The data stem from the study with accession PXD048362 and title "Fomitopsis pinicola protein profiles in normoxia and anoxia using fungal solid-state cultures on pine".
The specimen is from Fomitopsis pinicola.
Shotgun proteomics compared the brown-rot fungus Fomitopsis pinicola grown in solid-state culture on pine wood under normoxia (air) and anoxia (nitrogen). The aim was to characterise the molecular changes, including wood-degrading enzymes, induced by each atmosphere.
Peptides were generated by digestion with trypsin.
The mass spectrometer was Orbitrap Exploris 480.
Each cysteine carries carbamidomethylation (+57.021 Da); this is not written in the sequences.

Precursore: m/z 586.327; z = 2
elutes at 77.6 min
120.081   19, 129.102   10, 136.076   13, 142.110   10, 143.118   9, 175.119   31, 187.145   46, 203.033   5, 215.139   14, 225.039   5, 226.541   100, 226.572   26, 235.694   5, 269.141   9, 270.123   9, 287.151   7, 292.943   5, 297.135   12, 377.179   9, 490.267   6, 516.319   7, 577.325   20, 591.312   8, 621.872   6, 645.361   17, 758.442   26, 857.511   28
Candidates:
1) QWVLEEVIR | firm
Chemical formula: C54H86N14O15
Calculated mass: 1170.6397 Da
Matched intensity: 32%
Bonds covered: 5 of 8
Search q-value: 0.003
Precursor neutral mass: 1170.639 Da
Labelled peaks: 175.12 is y1+ | 287.15 is a2+ | 297.14 is b2-H2O+ | 516.32 is y4+ | 577.33 is p-H2O++ | 645.36 is y5+ | 758.44 is y6+ | 857.51 is y7+